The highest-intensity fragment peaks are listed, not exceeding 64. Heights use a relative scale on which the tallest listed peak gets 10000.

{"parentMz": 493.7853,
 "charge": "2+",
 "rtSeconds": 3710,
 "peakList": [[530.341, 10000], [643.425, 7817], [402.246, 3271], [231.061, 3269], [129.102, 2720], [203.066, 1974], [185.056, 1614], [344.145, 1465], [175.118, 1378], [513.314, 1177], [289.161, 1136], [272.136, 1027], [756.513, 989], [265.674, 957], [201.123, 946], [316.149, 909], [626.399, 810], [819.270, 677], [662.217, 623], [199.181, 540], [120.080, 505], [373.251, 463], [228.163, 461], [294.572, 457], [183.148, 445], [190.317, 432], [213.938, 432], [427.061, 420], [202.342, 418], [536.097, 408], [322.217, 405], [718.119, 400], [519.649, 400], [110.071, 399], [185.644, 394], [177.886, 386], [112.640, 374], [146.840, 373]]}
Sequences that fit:
- DDIIKLNR (0.99)
Precursor mass error: +0.4 ppm | Matched intensity: 72% | Observed mass: 985.556 Da
Matched peaks: 175.12: y1, 289.16: y2, 402.25: y3, 530.34: y4, 265.67: y4^2+, 643.43: y5, 322.22: y5^2+, 756.51: y6, 231.06: b2, 344.15: b3, 272.14: y2-NH3, 513.31: y4-NH3, 626.40: y5-NH3, 203.07: a2, 316.15: a3

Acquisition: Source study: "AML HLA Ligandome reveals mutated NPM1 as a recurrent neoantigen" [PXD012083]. The analysed material came from Homo sapiens. The sample: material: peripheral blood mononuclear cells; clinical group: acute myeloid leukemia; extract: HLA-bound peptides (immunoprecipitation). Digestion: none; peptides measured without protease treatment. Peptide fragmentation: HCD.